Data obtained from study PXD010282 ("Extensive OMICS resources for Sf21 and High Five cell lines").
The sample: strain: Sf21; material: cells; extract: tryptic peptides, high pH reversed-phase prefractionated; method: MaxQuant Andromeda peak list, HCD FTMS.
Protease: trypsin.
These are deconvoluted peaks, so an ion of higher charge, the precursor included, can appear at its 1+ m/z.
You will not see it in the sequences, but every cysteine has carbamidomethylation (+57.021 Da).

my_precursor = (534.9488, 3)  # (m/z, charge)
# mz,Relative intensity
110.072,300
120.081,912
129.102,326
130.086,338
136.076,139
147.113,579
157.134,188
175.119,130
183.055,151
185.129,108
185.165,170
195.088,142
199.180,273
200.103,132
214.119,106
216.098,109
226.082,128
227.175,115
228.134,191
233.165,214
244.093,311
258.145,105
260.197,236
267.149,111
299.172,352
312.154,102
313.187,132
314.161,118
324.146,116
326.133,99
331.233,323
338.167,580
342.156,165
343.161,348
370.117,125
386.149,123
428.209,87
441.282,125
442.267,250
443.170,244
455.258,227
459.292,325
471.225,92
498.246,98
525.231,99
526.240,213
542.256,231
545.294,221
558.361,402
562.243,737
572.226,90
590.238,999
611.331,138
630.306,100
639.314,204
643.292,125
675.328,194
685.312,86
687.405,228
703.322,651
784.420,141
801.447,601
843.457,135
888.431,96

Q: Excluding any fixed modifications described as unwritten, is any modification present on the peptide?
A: Yes, the peptide is modified: oxidation on M2.

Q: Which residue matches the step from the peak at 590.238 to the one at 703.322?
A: The match is leucine or isoleucine (L/I): gap 113.084, residue mass 113.084.

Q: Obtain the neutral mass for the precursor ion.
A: Using (m/z − 1.00728) × 3, the mass is 1601.825 Da.

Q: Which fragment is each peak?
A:
* 147.113 = y(1) +K
* 260.197 = y(2) +I
* 331.233 = y(3) +A
* 459.292 = y(4) +Q
* 558.361 = y(5) +V
* 687.405 = y(6) +E
* 801.447 = y(7) +N
* 386.149 = b(3) +TM[Oxidation]H
* 443.170 = b(4) +G
* 590.238 = b(5) +F
* 703.322 = b(6) +I
* 129.102 = y(1)-H2O
* 130.086 = y(1)-NH3
* 441.282 = y(4)-H2O
* 442.267 = y(4)-NH3
* 784.420 = y(7)-NH3
* 526.240 = b(5)-CH4SO
* 572.226 = b(5)-H2O
* 685.312 = b(6)-H2O
* 343.161 = b(6)-H2O^2
* 562.243 = a(5)
* 675.328 = a(6)
* 157.134 = internal-AI-CO
* 185.129 = internal-AI
* 195.088 = internal-HG
* 200.103 = internal-QA
* 214.119 = internal-VN
* 216.098 = internal-NE-CO
* 226.082 = internal-NE-H2O
* 228.134 = internal-VQ
* 244.093 = internal-NE
* 299.172 = internal-VQA
* 313.187 = internal-QAI
* 342.156 = internal-HGF
* 110.072 = imm. H
* 120.081 = imm. F

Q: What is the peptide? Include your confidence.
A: TM[Oxidation]HGFIVNEVQAIK (prob. 99%)

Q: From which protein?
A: Presequence protease, mitochondrial (SFRICE_041661, A0A2H1W6R8, Spodoptera frugiperda), residues 42 to 55 (shared; other genes: 1).

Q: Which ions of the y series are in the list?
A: y1, y2, y3, y4, y5, y6 and y7.

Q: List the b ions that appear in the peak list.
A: b3, b4, b5 and b6.